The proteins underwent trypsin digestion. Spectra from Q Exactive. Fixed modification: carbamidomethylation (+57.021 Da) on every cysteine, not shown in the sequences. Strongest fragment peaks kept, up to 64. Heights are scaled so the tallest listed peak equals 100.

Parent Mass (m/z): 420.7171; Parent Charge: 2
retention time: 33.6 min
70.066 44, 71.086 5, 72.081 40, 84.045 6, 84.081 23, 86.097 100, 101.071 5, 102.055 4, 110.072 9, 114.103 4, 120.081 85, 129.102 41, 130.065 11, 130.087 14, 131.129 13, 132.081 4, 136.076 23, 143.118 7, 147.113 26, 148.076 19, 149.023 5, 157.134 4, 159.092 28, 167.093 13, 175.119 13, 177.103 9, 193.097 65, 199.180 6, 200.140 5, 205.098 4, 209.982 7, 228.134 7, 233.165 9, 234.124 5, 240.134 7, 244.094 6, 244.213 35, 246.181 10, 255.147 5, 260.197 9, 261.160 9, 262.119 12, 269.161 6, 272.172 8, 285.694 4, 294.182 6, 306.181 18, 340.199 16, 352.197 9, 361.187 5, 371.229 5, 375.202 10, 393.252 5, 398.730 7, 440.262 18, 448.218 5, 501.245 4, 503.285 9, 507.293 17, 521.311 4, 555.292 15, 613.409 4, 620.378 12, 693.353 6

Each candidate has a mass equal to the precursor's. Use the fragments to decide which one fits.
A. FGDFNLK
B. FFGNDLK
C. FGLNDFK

A; FGDFNLK. Matched b and y ions by option: 6 for A, 3 for B and 4 for C.

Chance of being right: 0.95
Fragment ions: {"84.08": "immonium K-17", "86.10": "immonium L/I", "120.08": "immonium F", "129.10": "y1-18", "130.09": "y1-17", "147.11": "y1", "177.10": "a2", "205.10": "b2", "260.20": "y2", "261.16": "y4^2", "375.20": "FNL internal", "521.31": "y4", "693.35": "y6"}